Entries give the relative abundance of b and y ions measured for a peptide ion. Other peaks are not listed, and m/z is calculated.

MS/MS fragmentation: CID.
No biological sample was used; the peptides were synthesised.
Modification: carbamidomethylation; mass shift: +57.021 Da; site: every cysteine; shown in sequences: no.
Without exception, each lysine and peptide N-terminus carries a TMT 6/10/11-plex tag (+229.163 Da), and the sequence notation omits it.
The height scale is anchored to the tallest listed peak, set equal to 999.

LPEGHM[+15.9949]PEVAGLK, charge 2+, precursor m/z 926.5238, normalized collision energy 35
343.254 330 b1
376.276 230 y1
440.307 20 b2
471.795 10 y7(2+)
489.360 70 y2
504.263 110 b7(2+)
545.312 30 y8(2+)
546.381 250 y3
568.784 80 b8(2+)
569.350 270 b3
613.842 30 y9(2+)
617.418 250 y4
618.318 70 b9(2+)
626.371 70 b4
642.353 70 y10(2+)
653.837 10 b10(2+)
682.348 20 b11(2+)
706.874 40 y11(2+)
716.487 200 y5
755.400 999 y12(2+)
763.430 310 b5
845.529 50 y6
910.465 390 b6
942.582 849 y7
1007.518 20 b7
1089.618 160 y8
1136.561 50 b8
1226.677 40 y9
1235.629 70 b9
1283.698 130 y10
1306.666 90 b10
1363.688 30 b11
1412.740 70 y11
1476.772 90 b12
1509.793 330 y12

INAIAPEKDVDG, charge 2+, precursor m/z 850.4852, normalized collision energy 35
343.254 40 b1
457.297 70 b2
528.334 120 b3
641.418 180 b4
648.408 50 b8(2+)
705.922 400 b9(2+)
712.456 200 b5
755.456 120 b10(2+)
762.419 60 y5
812.969 999 b11(2+)
891.462 10 y6
938.551 30 b7
988.515 210 y7
1059.552 170 y8
1172.636 50 y9
1243.673 30 y10
1357.716 60 y11

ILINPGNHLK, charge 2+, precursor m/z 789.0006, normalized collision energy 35
343.254 310 b1
376.276 380 y1
447.772 80 y6(2+)
456.338 509 b2
489.360 280 y2
504.793 50 y7(2+)
544.824 60 b8(2+)
561.335 30 y8(2+)
569.422 470 b3
601.366 40 b9(2+)
617.877 50 y9(2+)
626.419 190 y3
683.465 909 b4
740.462 110 y4
797.483 100 y5
837.540 50 b6
894.536 999 y6
951.582 140 b7
1008.579 500 y7
1088.641 220 b8
1121.663 230 y8
1201.725 160 b9
1234.747 280 y9

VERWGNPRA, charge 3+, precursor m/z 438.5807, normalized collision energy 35
307.695 699 b3(2+)
329.239 200 b1
343.209 400 y3
428.730 400 y7(2+)
429.245 500 b5(2+)
457.252 200 y4
458.281 500 b2
486.267 999 b6(2+)
493.252 100 y8(2+)
514.273 500 y5
534.793 100 b7(2+)
614.382 200 b3
700.353 400 y6

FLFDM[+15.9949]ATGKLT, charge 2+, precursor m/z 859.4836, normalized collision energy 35
377.239 130 b1
490.323 200 b2
541.292 10 y8(2+)
590.407 50 y3
614.826 10 y9(2+)
637.391 140 b3
647.429 110 y4
671.368 50 y10(2+)
743.412 370 b9(2+)
748.477 120 y5
752.418 999 b4
799.954 759 b10(2+)
819.514 170 y6
899.453 30 b5
966.549 430 y7
970.491 30 b6
1071.538 30 b7
1081.576 100 y8
1128.560 20 b8
1228.645 160 y9
1341.729 50 y10

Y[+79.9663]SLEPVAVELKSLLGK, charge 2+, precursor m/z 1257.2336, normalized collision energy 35
376.276 140 y1
433.297 210 y2
473.200 220 b1
546.381 180 y3
560.232 80 b2
659.465 120 y4
673.316 280 b3
722.979 110 y9(2+)
746.497 240 y5
758.497 80 y10(2+)
802.359 819 b4
808.032 30 y11(2+)
856.558 350 y12(2+)
884.489 150 b11(2+)
899.411 180 b5
921.079 100 y13(2+)
928.005 120 b12(2+)
977.621 100 y14(2+)
984.547 200 b13(2+)
998.480 360 b6
1021.137 100 y15(2+)
1041.089 160 b14(2+)
1069.517 949 b7
1103.755 270 y6
1168.585 250 b8
1216.839 999 y7
1297.628 130 b9
1345.882 300 y8
1410.712 60 b10
1444.950 200 y9
1515.987 220 y10
1712.109 629 y12
1767.970 80 b11
1841.151 30 y13
1954.235 50 y14

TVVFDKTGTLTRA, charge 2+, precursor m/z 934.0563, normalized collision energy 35
331.218 90 b1
347.204 10 y3
430.286 180 b2
460.288 20 y4
529.355 200 b3
538.835 470 y8(2+)
561.336 20 y5
574.858 10 b6(2+)
596.348 20 y9(2+)
618.357 60 y6
625.381 20 b7(2+)
653.892 20 b8(2+)
669.883 40 y10(2+)
676.423 110 b4
704.416 60 b9(2+)
719.405 140 y7
760.958 50 b10(2+)
768.951 130 y12(2+)
791.450 889 b5
811.482 90 b11(2+)
889.532 579 b12(2+)
1076.662 999 y8
1148.708 60 b6
1191.689 120 y9
1249.756 40 b7
1306.777 30 b8
1338.758 200 y10
1407.825 10 b9
1437.826 160 y11
1520.909 30 b10
1536.895 90 y12
1621.957 30 b11

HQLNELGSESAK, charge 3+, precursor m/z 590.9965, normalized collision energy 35
224.160 10 y2(2+)
248.147 30 b2(2+)
332.197 10 y4(2+)
361.711 90 b4(2+)
367.229 90 b1
375.713 60 y5(2+)
376.276 679 y1
404.224 20 y6(2+)
426.232 410 b5(2+)
447.313 649 y2
460.766 90 y7(2+)
482.774 619 b6(2+)
495.288 40 b2
511.285 410 b7(2+)
525.287 20 y8(2+)
534.345 999 y3
554.801 390 b8(2+)
582.309 120 y9(2+)
608.372 80 b3
619.322 799 b9(2+)
662.838 579 b10(2+)
663.387 649 y4
698.357 240 b11(2+)
702.880 20 y11(2+)
722.415 40 b4
750.419 180 y5
807.441 420 y6
851.457 100 b5
920.525 30 y7
964.541 90 b6
1021.563 50 b7
1108.595 10 b8

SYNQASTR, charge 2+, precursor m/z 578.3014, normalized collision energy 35
175.119 297 y1
276.167 54 y2
317.202 297 b1
363.199 135 y3
420.204 54 y7(2+)
434.236 270 y4
480.266 405 b2
562.294 621 y5
594.308 459 b3
676.337 270 y6
722.367 567 b4
793.404 999 b5
839.401 459 y7
880.436 486 b6
981.484 540 b7